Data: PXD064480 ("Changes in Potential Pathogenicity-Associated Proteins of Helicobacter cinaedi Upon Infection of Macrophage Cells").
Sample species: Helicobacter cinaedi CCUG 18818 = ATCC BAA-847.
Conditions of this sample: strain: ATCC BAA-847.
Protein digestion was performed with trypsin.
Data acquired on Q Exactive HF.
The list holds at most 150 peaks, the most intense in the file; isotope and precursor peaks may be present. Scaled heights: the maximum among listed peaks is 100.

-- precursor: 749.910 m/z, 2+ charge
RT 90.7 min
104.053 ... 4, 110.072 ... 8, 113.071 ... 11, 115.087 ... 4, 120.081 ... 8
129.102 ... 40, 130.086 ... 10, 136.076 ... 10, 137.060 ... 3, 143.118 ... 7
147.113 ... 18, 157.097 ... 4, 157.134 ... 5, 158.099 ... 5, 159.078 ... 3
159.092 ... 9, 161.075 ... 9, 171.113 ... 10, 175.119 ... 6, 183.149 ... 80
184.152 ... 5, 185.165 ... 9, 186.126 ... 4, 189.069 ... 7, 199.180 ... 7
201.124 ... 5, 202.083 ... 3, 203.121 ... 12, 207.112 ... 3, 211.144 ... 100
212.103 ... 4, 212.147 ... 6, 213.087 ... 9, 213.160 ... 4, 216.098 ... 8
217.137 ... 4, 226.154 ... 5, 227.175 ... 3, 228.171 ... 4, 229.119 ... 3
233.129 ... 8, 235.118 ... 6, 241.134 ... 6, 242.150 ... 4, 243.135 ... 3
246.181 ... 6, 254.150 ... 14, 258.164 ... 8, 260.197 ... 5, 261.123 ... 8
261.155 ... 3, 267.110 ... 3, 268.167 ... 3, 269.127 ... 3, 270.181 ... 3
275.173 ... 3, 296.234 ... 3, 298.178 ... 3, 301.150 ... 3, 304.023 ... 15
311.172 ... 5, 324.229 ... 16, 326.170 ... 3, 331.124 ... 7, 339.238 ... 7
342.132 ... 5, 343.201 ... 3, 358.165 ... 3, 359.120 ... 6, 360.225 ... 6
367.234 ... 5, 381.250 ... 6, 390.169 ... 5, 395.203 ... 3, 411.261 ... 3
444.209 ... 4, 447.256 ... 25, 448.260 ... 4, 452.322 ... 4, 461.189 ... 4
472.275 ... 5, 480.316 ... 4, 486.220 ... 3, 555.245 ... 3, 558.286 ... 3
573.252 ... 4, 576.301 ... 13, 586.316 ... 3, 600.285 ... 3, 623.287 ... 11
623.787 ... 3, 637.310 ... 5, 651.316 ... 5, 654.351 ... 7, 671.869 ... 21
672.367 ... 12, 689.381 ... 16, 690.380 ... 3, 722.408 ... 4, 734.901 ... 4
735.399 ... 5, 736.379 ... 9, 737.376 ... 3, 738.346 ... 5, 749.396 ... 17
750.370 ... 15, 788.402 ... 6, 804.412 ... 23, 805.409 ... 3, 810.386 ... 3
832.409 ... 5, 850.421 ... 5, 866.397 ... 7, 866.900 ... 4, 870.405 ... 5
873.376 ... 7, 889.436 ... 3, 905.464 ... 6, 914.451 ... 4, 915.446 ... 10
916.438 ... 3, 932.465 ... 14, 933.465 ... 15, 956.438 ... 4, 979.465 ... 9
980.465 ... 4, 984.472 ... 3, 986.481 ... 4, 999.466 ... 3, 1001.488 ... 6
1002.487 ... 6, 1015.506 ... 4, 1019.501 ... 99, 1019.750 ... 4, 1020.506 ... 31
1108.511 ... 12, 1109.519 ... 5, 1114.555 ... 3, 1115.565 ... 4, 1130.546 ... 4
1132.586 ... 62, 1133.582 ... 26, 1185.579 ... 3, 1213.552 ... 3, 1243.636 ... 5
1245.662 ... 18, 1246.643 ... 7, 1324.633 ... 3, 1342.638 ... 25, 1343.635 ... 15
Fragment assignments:
| m/z | ion |
|---|---|
| 147.113 | y1 +K |
| 246.181 | y2 +V |
| 360.225 | y3 +N |
| 447.256 | y4 +S |
| 576.301 | y5 +E |
| 689.381 | y6 +L |
| 804.412 | y7 +D |
| 932.465 | y8 +Q |
| 1019.501 | y9 +S |
| 1132.586 | y10 +I |
| 1245.662 | y11 +L |
| 671.869 | y12^2+ +P |
| 157.097 | b2 +GV |
| 254.150 | b3 +P |
| 367.234 | b4 +L |
| 480.316 | b5 +I |
| 130.086 | y1-NH3 |
| 228.171 | y2-H2O |
| 343.201 | y3-NH3 |
| 558.286 | y5-H2O |
| 914.451 | y8-H2O |
| 915.446 | y8-NH3 |
| 1001.488 | y9-H2O |
| 1115.565 | y10-NH3 |
| 129.102 | a2 |
| 226.154 | a3 |
| 339.238 | a4 |
| 452.322 | a5 |
| 301.150 | internal SNV |
| 324.229 | internal PLI |
| 331.124 | internal SQD |
| 411.261 | internal PLIS |
| 444.209 | internal ISQD |
| 486.220 | internal QDLE |
| 448.260 | y4 13C |
| 672.367 | y12^2+ 13C |
| 690.380 | y6 13C |
| 805.409 | y7 13C |
| 933.465 | y8 13C |
| 1002.487 | y9-H2O 13C |
| 1020.506 | y9 13C |
| 1133.582 | y10 13C |
First choice: GVPLISQDLESNVK (99%)
Chemical formula: C65H111N17O23
Calculated mass: 1497.8039 Da
Bond coverage: 12 of 13
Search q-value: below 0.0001
Source protein: Pyridine nucleotide-disulfide oxidoreductase (trxB_2, A0AAI8ML46)
Residues: 274-287
Species: Helicobacter cinaedi
Observed mass: 1497.805 Da
Residues the ladder does not order: G1-V2